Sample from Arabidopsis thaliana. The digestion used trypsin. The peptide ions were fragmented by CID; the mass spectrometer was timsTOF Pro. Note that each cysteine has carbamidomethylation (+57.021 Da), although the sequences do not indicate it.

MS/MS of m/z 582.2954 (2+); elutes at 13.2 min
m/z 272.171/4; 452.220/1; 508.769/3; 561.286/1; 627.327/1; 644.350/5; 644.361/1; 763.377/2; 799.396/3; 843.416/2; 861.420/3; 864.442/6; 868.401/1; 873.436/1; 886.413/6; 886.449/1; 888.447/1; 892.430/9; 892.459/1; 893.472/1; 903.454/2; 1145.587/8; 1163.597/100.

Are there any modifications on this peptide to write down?
The answer is no.

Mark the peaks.
272.171 is y2, 452.220 is y8^2, 508.769 is y9^2, 627.327 is y5-NH3, 644.350 is y5, 763.377 is b7, 886.413 is y8-NH3, 892.430 is b8

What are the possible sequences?
FISGDSREPR
ID confidence: confident

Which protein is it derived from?
Zinc knuckle (CCHC-type) family protein (At5g20220, A0A1P8BB42), residues 84 to 93; the same sequence is also encoded elsewhere (other genes: 2).